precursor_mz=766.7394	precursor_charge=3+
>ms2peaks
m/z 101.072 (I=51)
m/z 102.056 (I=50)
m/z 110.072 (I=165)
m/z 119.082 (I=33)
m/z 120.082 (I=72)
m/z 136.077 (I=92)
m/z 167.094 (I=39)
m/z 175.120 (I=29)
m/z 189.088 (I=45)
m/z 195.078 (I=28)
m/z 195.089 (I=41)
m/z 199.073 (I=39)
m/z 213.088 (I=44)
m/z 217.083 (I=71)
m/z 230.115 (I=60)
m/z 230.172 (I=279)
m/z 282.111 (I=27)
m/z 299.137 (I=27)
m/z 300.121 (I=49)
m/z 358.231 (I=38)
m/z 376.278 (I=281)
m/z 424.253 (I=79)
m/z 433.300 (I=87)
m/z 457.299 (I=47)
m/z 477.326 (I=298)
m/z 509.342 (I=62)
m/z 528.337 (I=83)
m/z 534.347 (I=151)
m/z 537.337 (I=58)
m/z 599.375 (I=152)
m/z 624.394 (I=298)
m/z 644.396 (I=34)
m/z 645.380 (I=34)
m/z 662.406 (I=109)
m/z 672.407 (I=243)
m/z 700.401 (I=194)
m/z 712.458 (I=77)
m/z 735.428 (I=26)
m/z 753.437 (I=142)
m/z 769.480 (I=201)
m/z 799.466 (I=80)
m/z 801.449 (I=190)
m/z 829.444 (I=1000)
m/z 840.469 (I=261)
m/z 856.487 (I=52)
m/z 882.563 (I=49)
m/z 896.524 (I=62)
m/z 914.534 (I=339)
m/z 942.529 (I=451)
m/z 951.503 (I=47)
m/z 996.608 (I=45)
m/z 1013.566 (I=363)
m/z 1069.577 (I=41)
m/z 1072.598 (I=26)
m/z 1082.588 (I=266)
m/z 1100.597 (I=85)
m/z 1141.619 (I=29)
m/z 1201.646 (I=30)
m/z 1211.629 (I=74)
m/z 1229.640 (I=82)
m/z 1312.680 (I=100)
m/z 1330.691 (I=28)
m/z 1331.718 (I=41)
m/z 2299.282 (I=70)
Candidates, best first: {"[+229.1629]-H[+57.0215]LYEIASETQSEFTK[+229.1629]": "90%"}
PTMs: a TMT 6/10/11-plex tag on the N-terminus, carbamidomethylation on H1 and a TMT 6/10/11-plex tag on K15 | Molecular formula: C97[13C]8H162N22[15N]2O33 | Calculated monoisotopic mass: 2297.1945 Da | Matched intensity: 77% | Bonds covered: 14 of 14 | Species: Cupriavidus necator | Precursor neutral mass: 2297.196 Da
Annotated peaks: 101.07 = imm. Q; 102.06 = imm. E; 110.07 = imm. H; 120.08 = imm. F; 136.08 = imm. Y; 189.09 = internal SE-CO; 199.07 = internal SE-H2O; 217.08 = internal SE; 230.12 = internal TQ; 230.17 = tag ion; 376.28 = y1; 424.25 = b1; 477.33 = y2; 509.34 = a2; 537.34 = b2; 624.39 = y3; 672.41 = a3; 700.40 = b3; 735.43 = y4-H2O; 753.44 = y4; 801.45 = a4; 829.44 = b4; 840.47 = y5; 914.53 = a5; 942.53 = b5; 951.50 = y6-NH3; 1013.57 = b6; 1069.58 = y7; 1072.60 = a7; 1082.59 = b7-H2O; 1100.60 = b7; 1201.65 = a8; 1211.63 = b8-H2O; 1229.64 = b8; 1312.68 = b9-H2O; 1330.69 = b9

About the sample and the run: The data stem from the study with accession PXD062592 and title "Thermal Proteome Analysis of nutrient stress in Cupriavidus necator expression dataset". Organism(s): Cupriavidus necator H16. Cleaved with trypsin. Spectra from Q Exactive. These are deconvoluted peaks, so an ion of higher charge, the precursor included, can appear at its 1+ m/z.